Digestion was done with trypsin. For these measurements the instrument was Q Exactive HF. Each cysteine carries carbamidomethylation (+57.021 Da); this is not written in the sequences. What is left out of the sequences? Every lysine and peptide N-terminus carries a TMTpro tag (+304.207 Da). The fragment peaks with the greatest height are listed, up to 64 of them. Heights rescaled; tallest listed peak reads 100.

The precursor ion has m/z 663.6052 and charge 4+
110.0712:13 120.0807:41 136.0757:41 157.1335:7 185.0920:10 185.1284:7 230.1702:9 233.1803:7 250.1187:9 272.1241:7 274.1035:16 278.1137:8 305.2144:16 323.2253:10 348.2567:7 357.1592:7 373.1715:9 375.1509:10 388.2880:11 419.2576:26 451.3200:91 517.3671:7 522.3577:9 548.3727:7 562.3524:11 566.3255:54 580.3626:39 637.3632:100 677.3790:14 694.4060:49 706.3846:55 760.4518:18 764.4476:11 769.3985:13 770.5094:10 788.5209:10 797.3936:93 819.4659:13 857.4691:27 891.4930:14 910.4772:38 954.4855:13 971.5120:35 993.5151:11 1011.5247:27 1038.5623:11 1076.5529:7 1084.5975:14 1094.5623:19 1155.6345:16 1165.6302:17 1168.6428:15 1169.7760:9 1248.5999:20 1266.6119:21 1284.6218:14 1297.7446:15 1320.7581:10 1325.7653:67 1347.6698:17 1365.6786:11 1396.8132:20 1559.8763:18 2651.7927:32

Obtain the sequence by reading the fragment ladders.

For precursor m/z 663.6052 and charge 4+: neutral mass 2650.392 Da.

The y-ion series, read from the C-terminus, with a start of 19.018 (water plus a proton):
y1 451.3200: +432.3022 = K(+304.21)
y2 580.3626: +129.0426 = E
y3 694.4060: +114.0434 = N
y4 857.4691: +163.0631 = Y
y5 971.5120: +114.0429 = N
y6 1084.5975: +113.0855 = L/I
y7 1155.6345: +71.0370 = A
Mass difference, last y ion to MH+: 1495.76 = a gap of unknown composition

The b-ion series, read from the N-terminus, with a start of 1.007 (one proton):
b1 419.2576: +418.2503 = N with the terminal +304.21
b2 566.3255: +147.0679 = F
b3 637.3632: +71.0377 = A
b4 797.3936: +160.0304 = C(+57.02)
b5 910.4772: +113.0836 = L/I
b6 1011.5247: +101.0475 = T
b? 1284.6218: +273.0971 = a gap consistent with C(+57.02) + L/I, or S + W

From b 1284.6218, y 1155.6345 and the neutral mass: 212.15 = a gap consistent with L/I + V

Sequence with mass gaps: NFACLT[273.0971][212.15]ALNYNEK. Read L as L or I.

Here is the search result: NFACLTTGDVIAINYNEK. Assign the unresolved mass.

Gap 273.0971 -> TGD (273.096)
Gap 212.15 -> VI (212.152)
Total: 2650.392 Da calculated, 2650.392 Da from the precursor.

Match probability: 0.99
Peak annotations: y1 = 451.3200, y2 = 580.3626, y3 = 694.4060, y4 = 857.4691, y5 = 971.5120, y6 = 1084.5975, y7 = 1155.6345, b1 = 419.2576, b2 = 566.3255, b3 = 637.3632, b4 = 797.3936, b5 = 910.4772, b6 = 1011.5247, b9 = 1284.6218, y2-H2O = 562.3524, y3-NH3 = 677.3790, y5-NH3 = 954.4855, b6-H2O = 993.5151, b7-H2O = 1094.5623, b9-H2O = 1266.6119, b10-H2O = 1365.6786, a4 = 769.3985, int IA-CO = 157.1335, int IA = 185.1284, int NY-CO = 250.1187, int GDV = 272.1241, int TGD = 274.1035, int NY = 278.1137, int TGDV = 373.1715, int TTGD = 375.1509, Imm-F = 120.0807, Imm-Y = 136.0757, intact tag = 305.2144